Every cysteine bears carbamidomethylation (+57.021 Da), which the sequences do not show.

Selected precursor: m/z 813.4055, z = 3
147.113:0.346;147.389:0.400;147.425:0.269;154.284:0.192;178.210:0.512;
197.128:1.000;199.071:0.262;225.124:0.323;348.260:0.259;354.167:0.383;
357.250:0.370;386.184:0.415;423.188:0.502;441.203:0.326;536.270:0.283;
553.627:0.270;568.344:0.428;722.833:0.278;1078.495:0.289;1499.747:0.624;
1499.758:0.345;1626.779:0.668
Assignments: a2 (197.128) | y13 (1499.747) | b4-H2O (423.188) | y5 (568.344) | internal-FTH (386.184) | b3 (354.167) | y3 (357.250) | y1 (147.113) | b4 (441.203) | b2 (225.124) | b5-H2O (536.270)
ID: [-17.0265]-QIESIFTHPDTQTNM[+15.9949]KPNPLK (prob. 0.90)
Modifications: cyclisation to pyroglutamate on the N-terminus and oxidation on M15
Theoretical neutral mass: 2437.1948 Da
Precursor mass error: -0.0 ppm
Explained intensity: 57%
Bond coverage: 7 of 20
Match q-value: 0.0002
Source protein: Uncharacterized protein LOC113505376 (LOC113505376, A0A7E5WTE1)
Location: 641-661
Protein's organism: Trichoplusia ni
Observed mass: 2437.195 Da
Order not shown by the fragments: Q1-I2, I5-H8, P9-K16, P17-N18, P19-L20

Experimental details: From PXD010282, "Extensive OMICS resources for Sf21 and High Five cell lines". The study's record names Spodoptera frugiperda and Trichoplusia ni. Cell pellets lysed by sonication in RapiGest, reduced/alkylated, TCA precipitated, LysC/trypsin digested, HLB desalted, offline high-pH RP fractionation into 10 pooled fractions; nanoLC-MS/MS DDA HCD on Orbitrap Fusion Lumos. Experimental condition: strain: High Five; material: cells; extract: tryptic peptides, high pH reversed-phase prefractionated; method: MaxQuant Andromeda peak list, HCD FTMS. The enzyme used for digestion was trypsin. These are deconvoluted peaks, so an ion of higher charge, the precursor included, can appear at its 1+ m/z.